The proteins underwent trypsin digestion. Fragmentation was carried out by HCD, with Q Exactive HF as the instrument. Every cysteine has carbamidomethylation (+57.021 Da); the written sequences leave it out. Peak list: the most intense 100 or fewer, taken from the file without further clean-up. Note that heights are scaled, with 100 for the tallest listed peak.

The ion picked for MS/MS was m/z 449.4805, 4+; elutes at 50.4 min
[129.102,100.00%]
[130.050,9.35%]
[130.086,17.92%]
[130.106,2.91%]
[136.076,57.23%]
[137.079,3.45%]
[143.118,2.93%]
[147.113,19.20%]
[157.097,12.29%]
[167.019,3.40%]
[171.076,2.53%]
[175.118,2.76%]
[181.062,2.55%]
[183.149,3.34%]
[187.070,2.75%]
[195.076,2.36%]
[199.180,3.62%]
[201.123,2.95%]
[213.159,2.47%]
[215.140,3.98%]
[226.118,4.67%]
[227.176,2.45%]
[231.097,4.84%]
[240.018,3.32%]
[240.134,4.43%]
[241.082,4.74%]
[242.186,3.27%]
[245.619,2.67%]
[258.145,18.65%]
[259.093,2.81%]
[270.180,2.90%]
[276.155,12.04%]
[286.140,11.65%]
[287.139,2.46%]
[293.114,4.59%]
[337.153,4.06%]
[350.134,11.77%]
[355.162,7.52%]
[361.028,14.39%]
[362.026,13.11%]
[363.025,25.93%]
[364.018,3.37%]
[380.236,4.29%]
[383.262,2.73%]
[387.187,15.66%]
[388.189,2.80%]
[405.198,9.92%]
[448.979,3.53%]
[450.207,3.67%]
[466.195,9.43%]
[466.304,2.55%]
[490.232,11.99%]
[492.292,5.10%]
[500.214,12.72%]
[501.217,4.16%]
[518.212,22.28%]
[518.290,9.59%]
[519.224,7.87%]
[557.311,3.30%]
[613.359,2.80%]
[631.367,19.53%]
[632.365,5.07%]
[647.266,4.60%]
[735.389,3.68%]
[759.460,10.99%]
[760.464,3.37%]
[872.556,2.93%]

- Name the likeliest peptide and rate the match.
  * EDKYEEEIKLLEEK [99%]

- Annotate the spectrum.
  - y(1)-H2O, 129.102
- immonium Y, 136.076
- y(5), 631.367
- y(1), 147.113
- y(2)-H2O, 258.145
- y(1)-NH3, 130.086
- y(3)-H2O, 387.187
- y(2), 276.155
- y(6), 759.460
- y(3), 405.198
- y(4), 518.290
- b(3)-H2O, 355.162
- y(8)-H2O(2+), 492.292
- y(5)+i, 632.365
- b(5)-H2O, 647.266
- y(6)(2+), 380.236
- int(EEEI), 501.217
- immonium Y+i, 137.079
- y(6)+i, 760.464
- y(9)-NH3(2+), 557.311
- y(7), 872.556
- y(1)-H2O+i, 130.106
- y(3)-H2O+i, 388.189
- y(5)-H2O, 613.359